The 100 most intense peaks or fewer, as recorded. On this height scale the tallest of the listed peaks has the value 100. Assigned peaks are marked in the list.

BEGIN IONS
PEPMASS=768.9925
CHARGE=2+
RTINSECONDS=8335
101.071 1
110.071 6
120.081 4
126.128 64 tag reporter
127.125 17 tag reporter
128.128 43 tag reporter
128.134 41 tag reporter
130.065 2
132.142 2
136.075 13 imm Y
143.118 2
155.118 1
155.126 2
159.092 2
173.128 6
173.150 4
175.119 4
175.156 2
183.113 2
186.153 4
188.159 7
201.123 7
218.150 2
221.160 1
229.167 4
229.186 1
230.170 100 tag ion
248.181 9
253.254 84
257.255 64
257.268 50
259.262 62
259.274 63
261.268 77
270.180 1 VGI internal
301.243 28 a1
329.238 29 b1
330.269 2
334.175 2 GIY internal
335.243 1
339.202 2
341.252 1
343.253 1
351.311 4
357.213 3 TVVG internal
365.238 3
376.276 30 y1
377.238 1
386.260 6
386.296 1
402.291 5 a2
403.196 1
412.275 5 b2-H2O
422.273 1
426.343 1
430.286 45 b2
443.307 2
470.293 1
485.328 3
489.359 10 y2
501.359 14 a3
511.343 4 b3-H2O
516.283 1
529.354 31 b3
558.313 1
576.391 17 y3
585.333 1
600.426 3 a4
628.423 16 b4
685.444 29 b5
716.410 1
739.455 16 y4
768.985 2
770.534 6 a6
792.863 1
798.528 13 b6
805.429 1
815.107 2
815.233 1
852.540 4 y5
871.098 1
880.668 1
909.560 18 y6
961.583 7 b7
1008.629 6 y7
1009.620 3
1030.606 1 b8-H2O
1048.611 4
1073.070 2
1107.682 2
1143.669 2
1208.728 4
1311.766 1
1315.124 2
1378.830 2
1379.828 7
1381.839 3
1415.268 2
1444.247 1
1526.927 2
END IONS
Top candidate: [+229.1629]-VTVVGIYSIK[+229.1629], very high
Share of listed intensity explained: 53%; Cleavages seen: 9 of 9; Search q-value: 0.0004; Observed mass: 1535.970 Da

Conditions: In terms of species, the sample is from Mytilus galloprovincialis. The protease used was trypsin. The mass spectrometer was LTQ Orbitrap Elite.